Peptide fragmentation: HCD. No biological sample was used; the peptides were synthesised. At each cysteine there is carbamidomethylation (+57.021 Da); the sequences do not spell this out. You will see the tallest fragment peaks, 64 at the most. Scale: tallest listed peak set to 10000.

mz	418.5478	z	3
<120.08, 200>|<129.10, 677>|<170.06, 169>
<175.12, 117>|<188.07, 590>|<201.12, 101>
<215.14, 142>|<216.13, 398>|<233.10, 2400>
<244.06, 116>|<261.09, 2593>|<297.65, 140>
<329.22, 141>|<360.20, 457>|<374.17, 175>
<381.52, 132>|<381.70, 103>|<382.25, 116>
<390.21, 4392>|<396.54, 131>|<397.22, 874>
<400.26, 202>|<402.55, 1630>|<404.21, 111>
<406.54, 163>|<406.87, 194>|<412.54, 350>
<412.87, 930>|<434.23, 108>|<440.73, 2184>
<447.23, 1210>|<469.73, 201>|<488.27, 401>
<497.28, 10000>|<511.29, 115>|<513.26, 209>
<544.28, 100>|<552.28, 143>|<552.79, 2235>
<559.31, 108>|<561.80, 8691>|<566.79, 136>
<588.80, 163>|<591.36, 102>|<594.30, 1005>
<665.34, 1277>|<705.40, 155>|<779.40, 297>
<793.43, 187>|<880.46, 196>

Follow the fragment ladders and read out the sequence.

Converting the precursor at m/z 418.5478 (3+) to neutral mass gives 1252.622 Da.

Series: y; read from: C-terminus; start: water plus a proton (19.018):
y1 175.12: +156.10 = R
y3 360.20: +185.08 = maybe A + N, or G + Q; order not shown
y4 447.23: +87.03 = S
y5 594.30: +147.07 = F
y6 665.34: +71.04 = A
y7 793.43: +128.09 = K
y8 880.46: +87.03 = S
The gap from the last y ion to the whole peptide (MH+) is 373.17, which corresponds to residues left unassigned

b series, N-terminal end first, starting from the mass of a proton (1.007):
b2 261.09: +260.08 = maybe E + M; order not shown
b3 374.17: +113.08 = L/I

The steps fix <260.08>LSKAFS<185.08>R, where a mass stands for residues that they leave open. Leu and Ile weigh the same, so both are written L.

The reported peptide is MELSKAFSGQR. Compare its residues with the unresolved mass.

ME accounts for the 260.08 gap (calc. 260.083).
GQ accounts for the 185.08 gap (calc. 185.080).
Its calculated mass is 1252.623 Da, and the precursor gives 1252.622.

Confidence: 0.99
Fragment assignments: 120.08 [immonium F]; 175.12 [y1]; 201.12 [internal-LS]; 216.13 [internal-SK]; 233.10 [a2]; 261.09 [b2]; 297.65 [y5²⁺]; 329.22 [internal-LSK]; 360.20 [y3]; 374.17 [b3]; 397.22 [y7²⁺]; 404.21 [b7²⁺]; 412.54 [p-H2O³⁺]; 412.87 [p-NH3³⁺]; 440.73 [y8²⁺]; 447.23 [y4]; 488.27 [y9-H2O²⁺]; 497.28 [y9²⁺]; 552.79 [y10-H2O²⁺]; 561.80 [y10²⁺]; 594.30 [y5]; 665.34 [y6]; 793.43 [y7]; 880.46 [y8]